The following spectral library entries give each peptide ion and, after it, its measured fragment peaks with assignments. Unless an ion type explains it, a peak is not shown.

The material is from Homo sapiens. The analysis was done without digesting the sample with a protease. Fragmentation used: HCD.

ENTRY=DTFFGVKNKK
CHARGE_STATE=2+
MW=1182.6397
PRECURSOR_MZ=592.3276
ProductMz  Abund  annotation
120.081  999  immonium F
129.102  649  y1-H2O
130.087  194  y1-NH3
147.113  371  y1
189.087  383  a2
217.082  371  b2
243.145  141  internal KN
346.139  523  b3-H2O
364.151  196  b3
371.241  114  y3-H2O
389.253  151  y3
410.757  257  y7 2+
484.292  351  y8 2+
517.346  166  y4
534.814  152  y9 2+
568.245  114  b5
583.319  290  p-H2O 2+
583.809  285  p-NH3 2+
616.418  112  y5
673.437  857  y6
820.505  785  y7
967.575  297  y8
Match confidence: 0.99

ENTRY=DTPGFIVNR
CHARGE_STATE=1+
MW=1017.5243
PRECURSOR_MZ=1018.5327
ProductMz  Abund  annotation
112.087  19  immonium R-NH3
120.081  14  immonium F
155.082  48  internal PG
175.119  192  y1
289.162  48  y2
302.150  200  internal PGF
318.180  18  internal GFI
353.144  23  b4-H2O
371.158  57  b4
388.231  47  y3
403.199  25  internal TPGF
415.234  156  internal PGFI
490.231  41  a5
500.213  60  b5-H2O
501.317  23  y4
514.302  85  internal PGFIV
518.224  117  b5
603.315  20  a6
613.294  56  b6-H2O
628.346  23  internal PGFIVN
631.312  44  b6
648.381  20  y5
705.401  25  y6
712.367  24  b7-H2O
730.384  15  b7
785.428  117  y7-NH3
802.458  179  y7
885.492  51  y8-H2O
886.485  75  y8-NH3
903.504  999  y8
1000.511  98  p-H2O
1001.501  134  p-NH3
Match confidence: 0.99

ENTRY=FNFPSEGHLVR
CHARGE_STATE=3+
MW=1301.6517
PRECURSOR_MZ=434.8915
ProductMz  Abund  annotation
110.072  43  immonium H
120.081  999  immonium F
175.120  94  y1
234.125  132  a2
245.094  99  b2-NH3
262.120  132  b2
387.273  73  y3
399.220  130  y7 2+
447.746  239  y8 2+
581.360  209  y5
710.400  95  y6
797.426  457  y7
894.484  198  y8
Match confidence: 0.99